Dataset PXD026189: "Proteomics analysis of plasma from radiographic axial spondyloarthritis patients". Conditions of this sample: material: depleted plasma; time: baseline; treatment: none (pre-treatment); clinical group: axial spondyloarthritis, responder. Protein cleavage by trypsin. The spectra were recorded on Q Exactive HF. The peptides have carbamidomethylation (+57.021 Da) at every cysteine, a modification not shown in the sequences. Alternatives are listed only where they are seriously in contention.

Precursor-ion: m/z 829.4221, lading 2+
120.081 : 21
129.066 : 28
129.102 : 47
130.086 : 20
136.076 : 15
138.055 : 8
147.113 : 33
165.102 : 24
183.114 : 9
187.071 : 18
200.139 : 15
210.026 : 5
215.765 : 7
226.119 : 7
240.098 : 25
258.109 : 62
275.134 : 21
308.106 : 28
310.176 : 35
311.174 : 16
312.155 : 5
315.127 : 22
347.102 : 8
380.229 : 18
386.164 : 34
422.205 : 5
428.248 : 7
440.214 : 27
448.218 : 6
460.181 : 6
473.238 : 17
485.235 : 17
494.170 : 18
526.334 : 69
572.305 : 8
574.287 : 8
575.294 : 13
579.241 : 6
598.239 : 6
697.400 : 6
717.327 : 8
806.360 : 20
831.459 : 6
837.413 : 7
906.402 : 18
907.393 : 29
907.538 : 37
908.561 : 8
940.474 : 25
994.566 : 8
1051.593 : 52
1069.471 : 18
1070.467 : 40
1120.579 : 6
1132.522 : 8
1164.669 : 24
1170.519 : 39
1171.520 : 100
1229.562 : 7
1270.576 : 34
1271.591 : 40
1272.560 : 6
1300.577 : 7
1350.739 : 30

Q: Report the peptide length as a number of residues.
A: Its length is 16 residues.

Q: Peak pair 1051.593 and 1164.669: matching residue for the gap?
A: The residue matching the gap of 113.076 is leucine or isoleucine (L/I), residue mass 113.084.

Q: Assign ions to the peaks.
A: 526.334 is y5+ | 1051.593 is y11+ | 129.102 is y1-H2O+ | 907.538 is y9+ | 147.113 is y1+ | 1350.739 is y14+ | 308.106 is b2+ | 1164.669 is y12+ | 120.081 is imm. F | 130.086 is y1-NH3+ | 380.229 is int(PPGK) | 494.170 is b4+ | 994.566 is y10+ | 347.102 is int(CGQ(+0.98)) | 1132.522 is b11+ | 1229.562 is b12+ | 697.400 is y7+

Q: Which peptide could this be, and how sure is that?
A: FCGQ(+0.98)LGSPLGNPPGKK
Conf.: 0.98

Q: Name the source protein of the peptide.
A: Complement C1r subcomponent (C1R, P00736), residues 88 to 103.

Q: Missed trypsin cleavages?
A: 1: after K15.